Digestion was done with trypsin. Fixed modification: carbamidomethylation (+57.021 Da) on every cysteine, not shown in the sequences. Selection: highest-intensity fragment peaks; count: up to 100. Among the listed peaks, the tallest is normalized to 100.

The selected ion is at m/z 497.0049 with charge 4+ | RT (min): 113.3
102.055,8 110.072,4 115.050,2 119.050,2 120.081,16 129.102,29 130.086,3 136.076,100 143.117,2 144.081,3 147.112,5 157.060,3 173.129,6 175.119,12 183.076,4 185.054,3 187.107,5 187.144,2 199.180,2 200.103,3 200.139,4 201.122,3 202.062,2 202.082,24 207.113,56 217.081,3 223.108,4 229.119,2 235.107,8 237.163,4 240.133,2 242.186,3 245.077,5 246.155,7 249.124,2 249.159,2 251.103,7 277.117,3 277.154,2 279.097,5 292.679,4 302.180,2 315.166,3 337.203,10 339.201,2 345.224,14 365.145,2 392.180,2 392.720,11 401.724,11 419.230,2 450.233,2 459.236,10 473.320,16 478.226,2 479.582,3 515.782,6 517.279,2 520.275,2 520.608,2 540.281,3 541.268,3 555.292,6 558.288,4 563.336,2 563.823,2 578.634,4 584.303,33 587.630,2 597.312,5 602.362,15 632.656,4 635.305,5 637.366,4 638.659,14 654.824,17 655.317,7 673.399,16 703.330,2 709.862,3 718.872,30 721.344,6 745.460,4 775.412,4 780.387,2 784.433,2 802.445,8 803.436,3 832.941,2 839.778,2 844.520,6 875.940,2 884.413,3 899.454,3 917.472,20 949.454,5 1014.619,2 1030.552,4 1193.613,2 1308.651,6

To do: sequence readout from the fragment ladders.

The precursor at m/z 497.0049 with charge 4+ has a neutral mass of 1983.990 Da.

Beginning at water plus a proton (19.018), read the y ions from the C-terminus:
y1 175.119: +156.101 = R
y2 246.155: +71.036 = A
y3 345.224: +99.069 = V
y4 473.320: +128.096 = K
y5 602.362: +129.042 = E
y6 673.399: +71.037 = A
y7 802.445: +129.046 = E
y8 917.472: +115.027 = D
y9 1030.552: +113.080 = L/I
y10 1193.613: +163.061 = Y
y11 1308.651: +115.038 = D
Delta (MH+ - last y): 676.35 = an unread stretch

What the steps support is [gap 676.35]DYLDEAEKVAR; they leave the rest open. I and L are not distinguished.

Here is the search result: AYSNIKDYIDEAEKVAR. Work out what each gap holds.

676.35: AYSNIK, 676.354 by calculation
The peptide's calculated mass is 1983.990 Da.

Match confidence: 0.99
Fragment ions:
136.076	immonium Y
207.113	a2
584.303	y15³⁺
718.872	y12²⁺
202.082	internal SN
917.472	y8
654.824	y11²⁺
473.320	y4
673.399	y6
602.362	y5
345.224	y3
638.659	y16³⁺
175.119	y1
401.724	y7²⁺
392.720	y7-H2O²⁺
459.236	y8²⁺
337.203	y6²⁺
102.055	immonium E
802.445	y7
235.107	b2
246.155	y2
251.103	internal YS
1308.651	y11
515.782	y9²⁺
555.292	y14³⁺
597.312	y10²⁺
245.077	internal DE
279.097	internal DY
1030.552	y9
775.412	y13²⁺
237.163	y4²⁺
223.108	internal YS-CO
292.679	y5-H2O²⁺
709.862	y12-H2O²⁺
201.122	internal ID-CO
242.186	internal IK
217.081	internal DE-CO
479.582	y12³⁺
899.454	y8-H2O
315.166	internal SNI
1193.613	y10
365.145	internal YSN
450.233	y8-H2O²⁺
249.159	internal YI-CO
392.180	internal DYI
517.279	y13³⁺
277.154	internal YI
478.226	b8²⁺
229.119	internal ID
784.433	y7-H2O
520.275	internal IKDY